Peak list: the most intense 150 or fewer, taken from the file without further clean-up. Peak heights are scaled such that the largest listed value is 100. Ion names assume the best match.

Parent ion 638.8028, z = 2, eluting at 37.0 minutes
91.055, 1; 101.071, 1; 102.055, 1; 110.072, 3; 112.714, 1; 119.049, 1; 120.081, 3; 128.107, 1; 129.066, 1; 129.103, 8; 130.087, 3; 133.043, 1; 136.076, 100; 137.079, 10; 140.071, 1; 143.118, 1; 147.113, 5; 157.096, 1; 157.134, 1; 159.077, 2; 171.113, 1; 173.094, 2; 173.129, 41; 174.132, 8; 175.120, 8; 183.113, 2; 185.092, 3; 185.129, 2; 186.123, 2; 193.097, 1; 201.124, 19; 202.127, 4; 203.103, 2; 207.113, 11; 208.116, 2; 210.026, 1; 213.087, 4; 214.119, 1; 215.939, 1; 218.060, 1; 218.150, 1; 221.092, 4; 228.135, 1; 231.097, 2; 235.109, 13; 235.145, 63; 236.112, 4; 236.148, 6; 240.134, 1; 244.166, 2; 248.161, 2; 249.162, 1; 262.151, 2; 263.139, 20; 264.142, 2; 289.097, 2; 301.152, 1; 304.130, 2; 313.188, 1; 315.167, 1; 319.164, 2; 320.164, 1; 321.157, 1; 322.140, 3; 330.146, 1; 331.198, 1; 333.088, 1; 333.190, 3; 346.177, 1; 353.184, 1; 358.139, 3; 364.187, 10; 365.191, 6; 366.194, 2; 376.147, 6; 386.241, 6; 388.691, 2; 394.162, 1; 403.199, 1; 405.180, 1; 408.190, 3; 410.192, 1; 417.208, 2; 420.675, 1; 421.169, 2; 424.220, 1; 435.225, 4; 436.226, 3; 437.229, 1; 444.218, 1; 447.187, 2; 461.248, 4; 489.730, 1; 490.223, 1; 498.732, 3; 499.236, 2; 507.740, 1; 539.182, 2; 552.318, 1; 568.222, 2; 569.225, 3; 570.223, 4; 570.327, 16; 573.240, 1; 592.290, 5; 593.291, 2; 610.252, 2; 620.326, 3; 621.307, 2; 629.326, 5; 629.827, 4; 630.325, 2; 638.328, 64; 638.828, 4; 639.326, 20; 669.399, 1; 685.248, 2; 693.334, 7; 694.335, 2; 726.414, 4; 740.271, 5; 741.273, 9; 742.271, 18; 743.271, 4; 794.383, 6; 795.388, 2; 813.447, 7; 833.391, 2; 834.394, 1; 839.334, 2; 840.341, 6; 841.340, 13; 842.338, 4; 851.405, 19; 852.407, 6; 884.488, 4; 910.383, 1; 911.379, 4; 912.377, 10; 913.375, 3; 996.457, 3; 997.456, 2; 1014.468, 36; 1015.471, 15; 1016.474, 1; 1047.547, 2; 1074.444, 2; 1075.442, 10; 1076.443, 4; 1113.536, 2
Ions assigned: immonium Y = 136.076; a2 = 235.145; y9 = 1014.468; b2 = 263.139; y8 = 851.405; y9 M+1 = 1015.471; immonium Y M+1 = 137.079; y1 = 175.120; y6 = 693.334; y7 = 794.383; y8 M+1 = 852.407; a2 M+1 = 236.148; y5 = 592.290; y4 = 461.248; YG internal = 221.092; y9-H2O^2 = 498.732; y9-H2O = 996.457; y3 = 333.190; b3-H2O = 408.190; TT-H2O internal = 185.092; YGT internal = 322.140; b2 M+1 = 264.142; YGT-H2O internal = 304.130; TT internal = 203.103; y6 M+1 = 694.335; GT internal = 159.077; y7-H2O^2 = 388.691; y2 = 262.151; y8-H2O = 833.391; y10 = 1113.536; y9-H2O M+1 = 997.456; y9-H2O^2 M+1 = 499.236; y7 M+1 = 795.388; y5 M+1 = 593.291; immonium Q = 101.071; YG-CO internal = 193.097; y8-H2O M+1 = 834.394; y9 M+2 = 1016.474; y4-NH3 = 444.218; y9^2 = 507.740
Candidate peptides:
  YVYGTTMQASR [99%]
Modifications: none | Precursor error: -0.6 ppm | Matched intensity: 42% | Measured neutral mass: 1275.591 Da | Order not shown by the fragments: none
Probable second peptide in the scan: SIYAVGDC[Carbamidomethyl]C[Carbamidomethyl]TK/2 at m/z 637.28, with y1 = 147.113; b2 = 201.124; y2 = 248.161; b3 = 364.187; b4 = 435.225; y4 = 568.222; y6 = 740.271; y7 = 839.334; y8 = 910.383

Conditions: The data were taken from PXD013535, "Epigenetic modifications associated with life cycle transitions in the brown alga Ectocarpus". This one is from Ectocarpus siliculosus. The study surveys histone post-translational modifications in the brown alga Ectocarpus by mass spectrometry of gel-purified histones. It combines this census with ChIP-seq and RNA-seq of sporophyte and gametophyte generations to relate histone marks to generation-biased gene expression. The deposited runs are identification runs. Conditions of this sample: strain: Ec32; material: histones from isolated nuclei; extract: acid-extracted histones, SDS-PAGE gel band, protease digest. Protein digestion was performed with trypsin. Fragmentation: HCD; instrument: Q Exactive HF-X.